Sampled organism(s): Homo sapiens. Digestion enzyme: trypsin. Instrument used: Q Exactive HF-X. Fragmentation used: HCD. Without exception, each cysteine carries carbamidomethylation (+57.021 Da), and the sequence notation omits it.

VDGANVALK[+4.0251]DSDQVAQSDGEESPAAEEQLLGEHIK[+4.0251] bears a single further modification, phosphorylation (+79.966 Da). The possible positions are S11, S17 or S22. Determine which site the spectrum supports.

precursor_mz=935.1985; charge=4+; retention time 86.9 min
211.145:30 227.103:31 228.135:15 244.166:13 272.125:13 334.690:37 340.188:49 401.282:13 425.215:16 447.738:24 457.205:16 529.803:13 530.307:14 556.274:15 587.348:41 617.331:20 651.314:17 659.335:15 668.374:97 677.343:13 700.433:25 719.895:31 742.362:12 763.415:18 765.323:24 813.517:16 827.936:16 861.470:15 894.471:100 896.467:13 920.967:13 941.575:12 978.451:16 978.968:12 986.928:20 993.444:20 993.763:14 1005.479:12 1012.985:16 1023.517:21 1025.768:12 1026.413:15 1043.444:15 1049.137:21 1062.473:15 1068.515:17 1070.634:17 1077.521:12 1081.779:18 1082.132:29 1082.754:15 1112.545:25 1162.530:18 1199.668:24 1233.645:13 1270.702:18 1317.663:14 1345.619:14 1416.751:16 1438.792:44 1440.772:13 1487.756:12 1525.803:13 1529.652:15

S17 bears the modification, and the peptide is VDGANVALK[+4.0251]DSDQVAQS[+79.9663]DGEESPAAEEQLLGEHIK[+4.0251]. Compatible with y14++ at 763.415, y15++ at 827.936 and y17++ at 920.967: S17. Not compatible: S22. Agreement with b13++ at 659.335, b13 at 1317.663 and b15 at 1487.756 is found for S17 but not for S11.

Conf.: confident, 99%
Assignments:
1438.792,y13
587.348,y5
719.895,y13++
700.433,y6
1112.545,y21-H3PO4++
1199.668,y10
1270.702,y11
763.415,y14++
457.205,b5
813.517,y7
1012.985,y19-H3PO4++
827.936,y15++
556.274,b6
659.335,b13++
1317.663,b13
272.125,b3
401.282,y3
920.967,y17++
941.575,y8
1487.756,b15